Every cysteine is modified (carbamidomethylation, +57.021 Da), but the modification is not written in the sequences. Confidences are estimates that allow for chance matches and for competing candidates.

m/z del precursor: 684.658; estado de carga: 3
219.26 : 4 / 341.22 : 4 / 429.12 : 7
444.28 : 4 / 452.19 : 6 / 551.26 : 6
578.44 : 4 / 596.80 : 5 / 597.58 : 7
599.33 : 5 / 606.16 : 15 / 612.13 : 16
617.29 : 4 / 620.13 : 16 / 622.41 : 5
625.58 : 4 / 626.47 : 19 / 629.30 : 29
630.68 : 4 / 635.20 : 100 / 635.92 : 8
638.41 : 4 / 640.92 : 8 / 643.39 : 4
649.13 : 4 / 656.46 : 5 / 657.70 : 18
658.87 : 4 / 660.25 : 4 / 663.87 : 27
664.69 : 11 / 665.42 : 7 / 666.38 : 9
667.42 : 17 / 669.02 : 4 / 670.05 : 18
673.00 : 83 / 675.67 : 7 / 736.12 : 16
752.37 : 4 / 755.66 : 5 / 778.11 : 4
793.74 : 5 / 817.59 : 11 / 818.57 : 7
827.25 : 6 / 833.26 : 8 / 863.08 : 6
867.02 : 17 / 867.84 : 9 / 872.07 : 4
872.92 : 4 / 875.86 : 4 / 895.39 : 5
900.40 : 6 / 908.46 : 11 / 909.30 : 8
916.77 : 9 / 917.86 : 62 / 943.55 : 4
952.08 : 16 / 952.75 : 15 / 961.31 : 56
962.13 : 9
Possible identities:
#1 YKAISDELDHALNDM(ox)TSI (prob. 90%)
Elemental formula: C87H138N22O33S
Calculated mass: 2050.9517 Da
Share of listed intensity explained: 27%
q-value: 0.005
Species: Mus musculus
Residues whose order the peaks leave open: Y1-A11, L12-N13, D14-M15
Identified fragments: 219.26 (y2), 612.13 (b16+++), 622.41 (b11++), 670.05 (b12-H2O++), 736.12 (b13++), 867.02 (b15++), 908.46 (b16-H2O++), 917.86 (b16++), 952.08 (b17-H2O++), 961.31 (b17++)

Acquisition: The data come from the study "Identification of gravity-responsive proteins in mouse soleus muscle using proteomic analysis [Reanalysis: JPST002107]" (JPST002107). The sample was sourced from Mus musculus. Sample details: strain: C57BL/6J; material: soleus muscle; treatment: hypergravity. Proteins were subjected to digestion with trypsin. Spectra from LTQ Orbitrap Elite. Fragment masses are of low resolution, good to about 0.5 m/z.